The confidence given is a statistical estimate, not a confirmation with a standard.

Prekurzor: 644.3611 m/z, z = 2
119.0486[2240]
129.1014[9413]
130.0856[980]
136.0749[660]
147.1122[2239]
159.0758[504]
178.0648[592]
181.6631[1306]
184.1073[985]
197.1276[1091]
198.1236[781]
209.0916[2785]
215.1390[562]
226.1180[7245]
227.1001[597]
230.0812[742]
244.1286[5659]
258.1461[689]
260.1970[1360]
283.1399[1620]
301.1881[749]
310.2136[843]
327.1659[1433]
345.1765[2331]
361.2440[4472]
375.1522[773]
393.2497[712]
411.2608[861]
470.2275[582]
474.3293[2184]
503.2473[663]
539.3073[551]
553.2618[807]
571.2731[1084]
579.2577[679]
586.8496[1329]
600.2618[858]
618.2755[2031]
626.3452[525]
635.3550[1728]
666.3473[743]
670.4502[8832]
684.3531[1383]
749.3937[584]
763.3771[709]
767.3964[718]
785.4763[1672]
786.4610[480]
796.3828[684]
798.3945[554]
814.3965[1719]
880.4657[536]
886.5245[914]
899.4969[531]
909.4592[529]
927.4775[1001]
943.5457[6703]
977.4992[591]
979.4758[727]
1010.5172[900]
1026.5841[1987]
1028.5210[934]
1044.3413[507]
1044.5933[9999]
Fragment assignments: {"147.1122": "y1", "260.1970": "y2", "361.2440": "y3", "474.3293": "y4", "670.4502": "y6", "785.4763": "y7", "886.5245": "y8", "943.5457": "y9", "1044.5933": "y10", "586.8496": "y11^2", "244.1286": "b2", "345.1765": "b3", "503.2473": "b5", "618.2755": "b6", "814.3965": "b8", "927.4775": "b9", "1028.5210": "b10", "129.1014": "y1-H2O", "130.0856": "y1-NH3", "1026.5841": "y10-H2O", "226.1180": "b2-H2O", "227.1001": "b2-NH3", "327.1659": "b3-H2O", "600.2618": "b6-H2O", "796.3828": "b8-H2O", "909.4592": "b9-H2O", "1010.5172": "b10-H2O", "635.3550": "p-H2O^2", "159.0758": "internal TG", "197.1276": "internal PV", "215.1390": "internal IT", "310.2136": "internal PVI", "375.1522": "internal TGTD", "411.2608": "internal PVIT"}
ID: DKTGTDPVITLK (99%)
Modifications: none; Molecular formula: C56H98N14O20; Theoretical neutral mass: 1286.7082 Da; Intensity explained: 76%; Cleavages seen: 10 of 11; Precursor neutral mass: 1286.708 Da

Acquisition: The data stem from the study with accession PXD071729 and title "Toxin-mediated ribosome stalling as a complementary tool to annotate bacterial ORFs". Source species: Mycobacterium tuberculosis H37Rv. Enzyme used for proteolysis: trypsin. Measurements were performed with Orbitrap Eclipse as the instrument.